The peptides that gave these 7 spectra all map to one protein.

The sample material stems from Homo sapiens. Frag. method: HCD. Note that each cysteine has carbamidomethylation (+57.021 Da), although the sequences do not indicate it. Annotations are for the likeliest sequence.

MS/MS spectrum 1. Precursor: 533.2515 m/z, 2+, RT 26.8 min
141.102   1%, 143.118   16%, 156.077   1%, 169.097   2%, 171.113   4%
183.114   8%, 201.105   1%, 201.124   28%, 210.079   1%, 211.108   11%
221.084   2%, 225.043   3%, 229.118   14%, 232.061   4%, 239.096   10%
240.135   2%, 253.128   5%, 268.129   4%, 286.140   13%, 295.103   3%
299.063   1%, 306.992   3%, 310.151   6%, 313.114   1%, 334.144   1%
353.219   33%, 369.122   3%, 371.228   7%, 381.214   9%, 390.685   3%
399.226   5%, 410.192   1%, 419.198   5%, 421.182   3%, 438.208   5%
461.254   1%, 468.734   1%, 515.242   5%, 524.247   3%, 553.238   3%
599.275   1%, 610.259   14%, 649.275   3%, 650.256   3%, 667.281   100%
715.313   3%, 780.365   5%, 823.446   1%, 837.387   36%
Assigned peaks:
156.077  y1
253.128  y2
310.151  y3
438.208  y4
553.238  y5
610.259  y6
667.281  y7
334.144  y7++
780.365  y8
390.685  y8++
837.387  y9
419.198  y9++
468.734  y10++
229.118  b2
286.140  b3
399.226  b4
421.182  y4-NH3
649.275  y7-H2O
650.256  y7-NH3
410.192  y9-H2O++
211.108  b2-H2O
268.129  b3-H2O
381.214  b4-H2O
201.124  a2
371.228  a4
524.247  p-H2O++
143.118  internal GI-CO
171.113  internal GI
Best match: EVGIGGDQGPH
Estimated confidence: firm, 99%

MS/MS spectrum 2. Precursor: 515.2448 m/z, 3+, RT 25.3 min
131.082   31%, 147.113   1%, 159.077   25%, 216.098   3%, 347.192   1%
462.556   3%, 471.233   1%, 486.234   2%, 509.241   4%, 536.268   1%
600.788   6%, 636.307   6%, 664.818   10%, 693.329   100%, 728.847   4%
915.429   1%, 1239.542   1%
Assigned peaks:
147.113  y1
347.192  y3
915.429  y9
536.268  y10++
600.788  y11++
636.307  y12++
664.818  y13++
693.329  y14++
462.556  y14+++
728.847  y15++
486.234  y15+++
159.077  b2
216.098  b3
131.082  a2
509.241  p-H2O+++
Best match: SAGGAERPGPMGEAEK
Estimated confidence: firm, 99%

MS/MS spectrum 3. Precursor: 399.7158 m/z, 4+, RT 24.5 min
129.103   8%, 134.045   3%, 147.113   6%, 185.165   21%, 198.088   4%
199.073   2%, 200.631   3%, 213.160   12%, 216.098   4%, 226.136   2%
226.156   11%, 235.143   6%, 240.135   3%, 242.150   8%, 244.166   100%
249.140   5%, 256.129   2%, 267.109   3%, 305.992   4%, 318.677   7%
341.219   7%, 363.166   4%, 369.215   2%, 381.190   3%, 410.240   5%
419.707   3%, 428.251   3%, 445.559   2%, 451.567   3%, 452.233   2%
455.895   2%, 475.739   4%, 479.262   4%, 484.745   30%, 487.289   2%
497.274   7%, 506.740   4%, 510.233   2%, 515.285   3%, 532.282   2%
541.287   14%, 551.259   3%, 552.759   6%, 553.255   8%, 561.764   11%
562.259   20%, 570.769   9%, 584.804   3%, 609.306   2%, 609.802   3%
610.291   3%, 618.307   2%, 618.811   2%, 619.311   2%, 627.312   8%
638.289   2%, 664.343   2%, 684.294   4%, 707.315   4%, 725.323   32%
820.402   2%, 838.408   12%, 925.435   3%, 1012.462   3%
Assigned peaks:
147.113  y1
244.166  y2
487.289  y4
484.745  y8++
541.287  y9++
584.804  y10++
213.160  b2
341.219  b3
428.251  b4
515.285  b5
451.567  b12+++
129.103  y1-H2O
226.156  y2-H2O
235.143  y4-H2O++
475.739  y8-H2O++
532.282  y9-H2O++
619.311  y11-H2O++
410.240  b4-H2O
497.274  b5-H2O
185.165  a2
198.088  internal QS-H2O
216.098  internal QS
242.150  internal LQ
267.109  internal EH
381.190  internal HKD
510.233  internal EHKD
Best match: VLQSSLSQEHKDPK
Estimated confidence: firm, 99%

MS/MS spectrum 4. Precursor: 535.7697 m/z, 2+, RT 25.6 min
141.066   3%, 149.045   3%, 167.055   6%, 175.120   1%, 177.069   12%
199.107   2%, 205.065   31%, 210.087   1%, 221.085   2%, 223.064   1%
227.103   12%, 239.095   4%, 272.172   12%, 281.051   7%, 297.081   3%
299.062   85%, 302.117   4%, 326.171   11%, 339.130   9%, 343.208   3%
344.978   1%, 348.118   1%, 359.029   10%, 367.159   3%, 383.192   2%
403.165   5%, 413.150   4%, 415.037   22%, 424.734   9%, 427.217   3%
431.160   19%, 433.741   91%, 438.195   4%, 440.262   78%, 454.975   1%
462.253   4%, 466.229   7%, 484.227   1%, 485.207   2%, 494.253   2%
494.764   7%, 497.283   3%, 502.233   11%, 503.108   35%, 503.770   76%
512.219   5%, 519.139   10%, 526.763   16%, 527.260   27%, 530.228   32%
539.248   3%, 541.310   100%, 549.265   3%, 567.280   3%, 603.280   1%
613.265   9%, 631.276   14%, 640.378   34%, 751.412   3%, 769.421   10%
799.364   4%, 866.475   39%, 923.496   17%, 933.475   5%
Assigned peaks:
175.120  y1
272.172  y2
343.208  y3
440.262  y4
541.310  y5
640.378  y6
769.421  y7
866.475  y8
433.741  y8++
923.496  y9
462.253  y9++
205.065  b2
302.117  b3
431.160  b4
530.228  b5
631.276  b6
799.364  b8
751.412  y7-H2O
424.734  y8-H2O++
141.066  b2-CH4SO
367.159  b4-CH4SO
413.150  b4-H2O
466.229  b5-CH4SO
512.219  b5-H2O
567.280  b6-CH4SO
613.265  b6-H2O
177.069  a2
403.165  a4
502.233  a5
603.280  a6
503.770  p-CH4SO++
526.763  p-H2O++
527.260  p-NH3++
199.107  internal TP
227.103  internal PE
326.171  internal PEV
383.192  internal GPEV
427.217  internal PEVT
Best match: M[+15.9949]GPEVTPAPR
Estimated confidence: firm, 99%

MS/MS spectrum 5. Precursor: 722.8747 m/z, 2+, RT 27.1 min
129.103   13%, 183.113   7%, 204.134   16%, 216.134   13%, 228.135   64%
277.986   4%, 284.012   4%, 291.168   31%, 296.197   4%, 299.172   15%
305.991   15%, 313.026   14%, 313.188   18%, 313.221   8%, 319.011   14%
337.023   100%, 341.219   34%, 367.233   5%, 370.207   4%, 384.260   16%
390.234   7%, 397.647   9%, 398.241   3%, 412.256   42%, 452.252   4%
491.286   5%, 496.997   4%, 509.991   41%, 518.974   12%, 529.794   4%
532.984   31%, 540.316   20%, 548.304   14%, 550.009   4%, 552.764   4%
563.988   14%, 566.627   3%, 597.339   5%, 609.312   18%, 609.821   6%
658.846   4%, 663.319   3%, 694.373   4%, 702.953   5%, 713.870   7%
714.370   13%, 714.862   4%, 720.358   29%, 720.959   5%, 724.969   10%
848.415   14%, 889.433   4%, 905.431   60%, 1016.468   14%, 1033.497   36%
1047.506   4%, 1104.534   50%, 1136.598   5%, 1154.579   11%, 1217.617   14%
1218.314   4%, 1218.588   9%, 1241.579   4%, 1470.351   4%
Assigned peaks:
204.134  y2
291.168  y3
390.234  y4
491.286  y5
548.304  y6
720.358  y8
848.415  y9
905.431  y10
1033.497  y11
1104.534  y12
552.764  y12++
1217.617  y13
609.312  y13++
658.846  y14++
694.373  y15++
228.135  b3
341.219  b4
412.256  b5
540.316  b6
597.339  b7
1154.579  b13
1016.468  y11-NH3
384.260  a5
713.870  p-H2O++
714.370  p-NH3++
216.134  internal SK
313.188  internal LAQ
370.207  internal LAQG
Best match: GAVLAQGQGDGTVSKG
Estimated confidence: firm, 99%

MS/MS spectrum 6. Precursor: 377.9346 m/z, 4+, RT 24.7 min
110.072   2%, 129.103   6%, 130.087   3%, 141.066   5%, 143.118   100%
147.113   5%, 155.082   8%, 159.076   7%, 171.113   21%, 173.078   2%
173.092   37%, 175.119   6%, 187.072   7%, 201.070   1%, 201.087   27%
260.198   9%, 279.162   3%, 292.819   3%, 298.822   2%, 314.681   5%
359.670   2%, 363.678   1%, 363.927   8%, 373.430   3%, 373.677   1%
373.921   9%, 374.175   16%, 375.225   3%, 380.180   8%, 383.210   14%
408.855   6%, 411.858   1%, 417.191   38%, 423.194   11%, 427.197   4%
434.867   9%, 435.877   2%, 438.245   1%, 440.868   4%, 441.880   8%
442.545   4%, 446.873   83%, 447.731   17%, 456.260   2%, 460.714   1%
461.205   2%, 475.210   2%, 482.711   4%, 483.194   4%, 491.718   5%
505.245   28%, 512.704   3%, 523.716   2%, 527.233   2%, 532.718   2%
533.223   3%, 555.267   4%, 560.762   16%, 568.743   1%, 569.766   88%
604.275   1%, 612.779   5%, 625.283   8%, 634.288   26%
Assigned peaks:
175.119  y1
279.162  y4++
314.681  y5++
383.210  y6++
447.731  y7++
298.822  y7+++
505.245  y8++
569.766  y9++
380.180  y9+++
634.288  y10++
423.194  y10+++
446.873  y11+++
363.678  y12++++
171.113  b2
560.762  y9-H2O++
625.283  y10-H2O++
143.118  a2
373.430  p-H2O++++
373.677  p-NH3++++
173.092  internal AE-CO
201.087  internal AE
110.072  imm(H)
Best match: GLAEEDEHAPRER
Estimated confidence: firm, 99%

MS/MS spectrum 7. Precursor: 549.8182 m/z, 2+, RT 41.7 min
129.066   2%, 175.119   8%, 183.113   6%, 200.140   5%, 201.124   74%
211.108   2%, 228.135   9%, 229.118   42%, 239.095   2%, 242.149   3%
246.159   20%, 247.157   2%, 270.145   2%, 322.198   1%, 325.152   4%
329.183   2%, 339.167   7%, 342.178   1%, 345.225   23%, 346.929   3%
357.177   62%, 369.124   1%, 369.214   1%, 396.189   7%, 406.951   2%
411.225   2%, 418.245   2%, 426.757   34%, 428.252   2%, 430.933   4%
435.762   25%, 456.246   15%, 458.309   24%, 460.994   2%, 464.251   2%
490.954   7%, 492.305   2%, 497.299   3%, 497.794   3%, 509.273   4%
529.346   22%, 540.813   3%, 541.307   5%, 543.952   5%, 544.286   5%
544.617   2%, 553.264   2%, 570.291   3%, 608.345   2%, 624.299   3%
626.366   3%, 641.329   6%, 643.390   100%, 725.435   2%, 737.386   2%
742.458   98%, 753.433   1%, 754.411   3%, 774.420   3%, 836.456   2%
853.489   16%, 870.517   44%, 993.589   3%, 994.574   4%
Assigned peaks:
175.119  y1
246.159  y2
345.225  y3
458.309  y4
529.346  y5
643.390  y6
322.198  y6++
742.458  y7
870.517  y8
435.762  y8++
492.305  y9++
229.118  b2
357.177  b3
456.246  b4
570.291  b5
641.329  b6
754.411  b7
626.366  y6-NH3
725.435  y7-NH3
211.108  b2-H2O
339.167  b3-H2O
553.264  b5-NH3
624.299  b6-NH3
737.386  b7-NH3
836.456  b8-NH3
201.124  a2
329.183  a3
428.252  a4
540.813  p-H2O++
541.307  p-NH3++
200.140  internal QV-CO
228.135  internal QV
242.149  internal LQ
342.178  internal QVN
Best match: N[+0.9840]LQVNALVAR
Estimated confidence: firm, 99%

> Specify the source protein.
DNA-binding protein RFX5 (RFX5, P48382).

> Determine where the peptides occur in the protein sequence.
MGPEVTPAPR (188-197), GLAEEDEHAPRER (250-262), NLQVNALVAR (319-328), EVGIGGDQGPH (416-426), SAGGAERPGPMGEAEK (511-526), GAVLAQGQGDGTVSKG (527-542), VLQSSLSQEHKDPK (599-612).

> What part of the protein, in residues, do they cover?
Sequence coverage: 90/616 residues, 15%.